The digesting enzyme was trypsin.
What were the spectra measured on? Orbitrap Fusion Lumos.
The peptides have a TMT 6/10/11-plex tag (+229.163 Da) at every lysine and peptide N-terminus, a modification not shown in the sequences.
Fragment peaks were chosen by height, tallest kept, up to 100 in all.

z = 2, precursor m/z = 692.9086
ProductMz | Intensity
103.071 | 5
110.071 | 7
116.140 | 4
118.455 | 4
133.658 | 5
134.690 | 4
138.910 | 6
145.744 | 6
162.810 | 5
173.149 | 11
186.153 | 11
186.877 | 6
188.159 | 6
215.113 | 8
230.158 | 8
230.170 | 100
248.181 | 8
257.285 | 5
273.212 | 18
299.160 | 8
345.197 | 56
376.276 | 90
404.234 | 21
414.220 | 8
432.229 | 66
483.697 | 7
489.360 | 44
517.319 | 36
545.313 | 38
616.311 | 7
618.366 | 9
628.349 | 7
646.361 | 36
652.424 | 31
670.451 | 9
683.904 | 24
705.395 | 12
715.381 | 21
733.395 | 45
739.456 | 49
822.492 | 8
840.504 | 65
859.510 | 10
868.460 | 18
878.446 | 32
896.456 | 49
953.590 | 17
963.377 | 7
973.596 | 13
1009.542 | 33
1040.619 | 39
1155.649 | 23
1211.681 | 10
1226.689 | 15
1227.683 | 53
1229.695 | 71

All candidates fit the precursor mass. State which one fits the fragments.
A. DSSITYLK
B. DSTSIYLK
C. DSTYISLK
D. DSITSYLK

Option D. Matching the b and y ions to the spectrum gives 10 for A, 10 for B, 8 for C and 14 for D.

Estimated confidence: 0.99
Fragment matches: cleaved tag = 230.170 | b1 = 345.197 | y1 = 376.276 | a2 = 404.234 | b2-H2O = 414.220 | b2 = 432.229 | y2 = 489.360 | a3 = 517.319 | b3 = 545.313 | a4 = 618.366 | b4-H2O = 628.349 | b4 = 646.361 | y3 = 652.424 | precursor-H2O++ = 683.904 | a5 = 705.395 | b5-H2O = 715.381 | b5 = 733.395 | y4 = 739.456 | y5-H2O = 822.492 | y5 = 840.504 | a6 = 868.460 | b6-H2O = 878.446 | b6 = 896.456 | y6 = 953.590 | b7 = 1009.542 | y7 = 1040.619